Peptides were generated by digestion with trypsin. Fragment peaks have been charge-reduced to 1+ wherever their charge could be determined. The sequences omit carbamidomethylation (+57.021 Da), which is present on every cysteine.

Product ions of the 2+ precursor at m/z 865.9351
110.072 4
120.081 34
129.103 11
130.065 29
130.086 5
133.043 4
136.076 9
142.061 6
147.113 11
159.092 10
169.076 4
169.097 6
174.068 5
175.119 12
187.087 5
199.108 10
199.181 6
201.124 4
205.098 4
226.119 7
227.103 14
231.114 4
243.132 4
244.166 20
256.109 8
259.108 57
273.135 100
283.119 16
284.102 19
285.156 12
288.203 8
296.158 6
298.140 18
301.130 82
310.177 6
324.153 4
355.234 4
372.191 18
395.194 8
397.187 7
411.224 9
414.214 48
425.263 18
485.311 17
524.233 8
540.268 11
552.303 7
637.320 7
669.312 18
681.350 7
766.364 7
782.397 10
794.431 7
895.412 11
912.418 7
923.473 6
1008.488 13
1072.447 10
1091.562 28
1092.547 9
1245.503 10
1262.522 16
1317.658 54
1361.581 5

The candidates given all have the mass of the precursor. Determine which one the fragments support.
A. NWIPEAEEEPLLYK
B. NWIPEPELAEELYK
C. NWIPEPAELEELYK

It is C, NWIPEPAELEELYK. For the b and y ions, the match counts are 6 for A, 8 for B and 10 for C.

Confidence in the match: 99%
Peak labels: y1-H2O (129.103), y1-NH3 (130.086), imm. Y (136.076), y1 (147.113), imm. W (159.092), int. PA (169.097), int. PE-CO (199.108), int. PE (227.103), int. EL (243.132), a2 (273.135), b2-H2O (283.119), b2-NH3 (284.102), int. EPA (298.140), b2 (301.130), y2 (310.177), int. PEP (324.153), int. PEPA (395.194), b3-NH3 (397.187), int. PAEL (411.224), b3 (414.214), int. PEPAE (524.233), int. PAELE (540.268), y4 (552.303), int. PEPAEL (637.320), int. PAELEE (669.312), y5 (681.350), y6 (794.431), y7 (923.473), y9 (1091.562), y11 (1317.658)